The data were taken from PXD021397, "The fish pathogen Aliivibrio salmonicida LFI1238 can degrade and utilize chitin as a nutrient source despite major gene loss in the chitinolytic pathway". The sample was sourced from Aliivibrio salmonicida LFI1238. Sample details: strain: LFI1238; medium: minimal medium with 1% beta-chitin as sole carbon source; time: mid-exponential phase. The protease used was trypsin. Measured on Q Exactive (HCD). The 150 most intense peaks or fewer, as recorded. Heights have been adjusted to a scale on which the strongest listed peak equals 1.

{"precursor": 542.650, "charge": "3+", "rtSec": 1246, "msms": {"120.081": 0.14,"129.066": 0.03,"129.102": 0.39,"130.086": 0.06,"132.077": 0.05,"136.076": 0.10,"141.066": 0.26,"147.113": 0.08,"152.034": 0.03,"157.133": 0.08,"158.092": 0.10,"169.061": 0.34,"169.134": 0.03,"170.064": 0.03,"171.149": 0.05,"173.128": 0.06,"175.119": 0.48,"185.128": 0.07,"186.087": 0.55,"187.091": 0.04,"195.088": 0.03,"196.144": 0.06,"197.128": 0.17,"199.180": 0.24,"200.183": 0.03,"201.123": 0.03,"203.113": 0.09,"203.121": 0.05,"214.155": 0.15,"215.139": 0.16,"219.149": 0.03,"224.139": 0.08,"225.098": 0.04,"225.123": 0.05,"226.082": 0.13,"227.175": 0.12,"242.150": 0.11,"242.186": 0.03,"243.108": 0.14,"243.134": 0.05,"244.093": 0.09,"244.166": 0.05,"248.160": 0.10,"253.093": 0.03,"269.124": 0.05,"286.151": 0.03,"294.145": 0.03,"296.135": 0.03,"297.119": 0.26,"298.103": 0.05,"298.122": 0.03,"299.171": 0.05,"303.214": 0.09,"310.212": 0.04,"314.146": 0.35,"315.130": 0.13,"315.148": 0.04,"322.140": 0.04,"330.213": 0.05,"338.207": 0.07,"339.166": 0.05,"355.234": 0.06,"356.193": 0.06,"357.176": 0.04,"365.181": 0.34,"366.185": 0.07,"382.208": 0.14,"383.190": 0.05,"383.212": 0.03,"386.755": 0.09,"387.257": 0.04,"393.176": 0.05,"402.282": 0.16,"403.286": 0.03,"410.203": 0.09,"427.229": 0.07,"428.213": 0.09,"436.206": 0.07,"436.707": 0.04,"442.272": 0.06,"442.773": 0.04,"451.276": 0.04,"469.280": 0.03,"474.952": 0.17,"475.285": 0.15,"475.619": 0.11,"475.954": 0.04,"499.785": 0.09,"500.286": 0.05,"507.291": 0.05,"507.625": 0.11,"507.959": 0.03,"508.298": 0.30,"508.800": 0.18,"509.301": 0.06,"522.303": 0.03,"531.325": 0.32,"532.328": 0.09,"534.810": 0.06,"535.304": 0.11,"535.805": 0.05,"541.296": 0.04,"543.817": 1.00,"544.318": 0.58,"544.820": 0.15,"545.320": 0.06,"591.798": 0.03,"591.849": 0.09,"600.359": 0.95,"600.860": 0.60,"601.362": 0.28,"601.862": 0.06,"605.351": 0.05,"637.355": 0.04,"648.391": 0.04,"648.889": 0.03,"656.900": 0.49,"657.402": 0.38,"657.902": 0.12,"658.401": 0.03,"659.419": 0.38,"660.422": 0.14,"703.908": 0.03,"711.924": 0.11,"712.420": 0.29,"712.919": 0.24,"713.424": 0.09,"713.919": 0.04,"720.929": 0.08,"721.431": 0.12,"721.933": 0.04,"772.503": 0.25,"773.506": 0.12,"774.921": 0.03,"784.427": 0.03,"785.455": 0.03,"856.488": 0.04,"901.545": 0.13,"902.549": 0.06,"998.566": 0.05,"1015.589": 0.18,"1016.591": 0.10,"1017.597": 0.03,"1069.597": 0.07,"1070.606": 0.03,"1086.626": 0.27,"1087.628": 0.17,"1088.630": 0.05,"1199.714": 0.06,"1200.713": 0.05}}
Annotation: 175.119 y1 +R, 303.214 y2 +K, 402.282 y3 +V, 531.325 y4 +E, 659.419 y5 +K, 330.213 y5++, 772.503 y6 +L, 386.755 y6++, 901.545 y7 +E, 451.276 y7++, 1015.589 y8 +N, 508.298 y8++, 1086.626 y9 +A, 1199.714 y10 +I, 600.359 y10++, 656.900 y11++ +L, 720.929 y12++ +Q, 186.087 b2 +AN, 314.146 b3 +Q, 427.229 b4 +L, 442.272 y7-H2O++, 998.566 y8-NH3, 499.785 y8-NH3++, 1069.597 y9-NH3, 534.810 y9-H2O++, 535.304 y9-NH3++, 591.849 y10-NH3++, 648.391 y11-NH3++, 711.924 y12-H2O++, 712.420 y12-NH3++, 169.061 b2-NH3, 296.135 b3-H2O, 297.119 b3-NH3, 410.203 b4-NH3, 522.303 b5-H2O, 158.092 a2, 286.151 a3, 157.133 internal IA-CO, 185.128 internal IA, 199.180 internal LI-CO, 214.155 internal QL-CO, 215.139 internal EL-CO, 225.123 internal EL-H2O, 226.082 internal NE-H2O, 227.175 internal LI, 242.150 internal QL, 242.186 internal LK, 243.108 internal NQ, 243.134 internal EL, 244.093 internal NE, 299.171 internal IAN, 315.130 internal ANE, 339.166 internal NEL-H2O, 355.234 internal QLI, 356.193 internal NQL, 357.176 internal NEL, 428.213 internal IANE, 469.280 internal NQLI, 170.064 b2-NH3 13C, 187.091 b2 13C, 200.183 internal LI-CO 13C, 298.122 b3-NH3 13C, 315.148 b3 13C, 387.257 y6++ 13C, 403.286 y3 13C, 442.773 y7-H2O++ 13C, 500.286 y8-NH3++ 13C, 508.800 y8++ 13C, 509.301 y8++ 13C2, 532.328 y4 13C, 535.805 y9-NH3++ 13C, 600.860 y10++ 13C, 601.362 y10++ 13C2, 601.862 y10++ 13C3, 648.889 y11-NH3++ 13C, 657.402 y11++ 13C, 657.902 y11++ 13C2, 658.401 y11++ 13C3, 660.422 y5 13C, 712.919 y12-NH3++ 13C, 713.424 y12-NH3++ 13C2, 713.919 y12-NH3++ 13C3, 721.431 y12++ 13C, 721.933 y12++ 13C2, 773.506 y6 13C, 902.549 y7 13C, 1016.591 y8 13C, 1017.597 y8 13C2, 1070.606 y9-NH3 13C, 1087.628 y9 13C, 1088.630 y9 13C2, 1200.713 y10 13C
Hits: {"ANQLIANELKEVKR": 0.99}
Elemental formula: C70H124N22O22 | Theoretical neutral mass: 1624.9261 Da | Intensity explained: 68% | Bond coverage: 12 of 13 | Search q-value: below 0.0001 | Observed mass: 1624.928 Da | Order not shown by the fragments: A1-N2